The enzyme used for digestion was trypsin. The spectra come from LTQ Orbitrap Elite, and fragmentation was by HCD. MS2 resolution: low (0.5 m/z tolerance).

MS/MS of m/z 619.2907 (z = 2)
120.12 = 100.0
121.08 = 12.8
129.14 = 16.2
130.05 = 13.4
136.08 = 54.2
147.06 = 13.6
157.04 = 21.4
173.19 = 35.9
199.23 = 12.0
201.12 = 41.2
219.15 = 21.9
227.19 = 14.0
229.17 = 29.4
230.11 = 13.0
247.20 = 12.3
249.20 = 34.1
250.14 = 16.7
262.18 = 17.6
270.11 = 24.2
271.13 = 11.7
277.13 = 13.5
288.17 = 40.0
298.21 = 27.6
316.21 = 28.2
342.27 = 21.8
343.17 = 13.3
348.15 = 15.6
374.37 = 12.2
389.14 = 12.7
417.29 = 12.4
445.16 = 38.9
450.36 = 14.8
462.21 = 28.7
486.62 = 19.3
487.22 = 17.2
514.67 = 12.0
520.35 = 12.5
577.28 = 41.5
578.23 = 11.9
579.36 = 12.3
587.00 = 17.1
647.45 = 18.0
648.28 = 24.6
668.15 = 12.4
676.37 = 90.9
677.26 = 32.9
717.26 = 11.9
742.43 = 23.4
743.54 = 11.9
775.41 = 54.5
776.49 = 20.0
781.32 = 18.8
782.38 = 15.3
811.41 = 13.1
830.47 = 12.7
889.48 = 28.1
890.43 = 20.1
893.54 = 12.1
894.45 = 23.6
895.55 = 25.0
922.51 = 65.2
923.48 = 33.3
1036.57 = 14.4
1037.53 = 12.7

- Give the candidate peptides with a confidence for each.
  * EWFVVDAEDK, probability 99%

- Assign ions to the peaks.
  imm(F) = 120.12, y1-H2O = 129.14, y1 = 147.06, y2 = 262.18, a2 = 288.17, b2-H2O = 298.21, b2 = 316.21, y4 = 462.21, y5 = 577.28, y5 M+1 = 578.23, y6 = 676.37, y6 M+1 = 677.26, y7 = 775.41, y8 = 922.51, y8 M+1 = 923.48

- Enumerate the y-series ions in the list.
  y1, y2, y4, y5, y6, y7 and y8.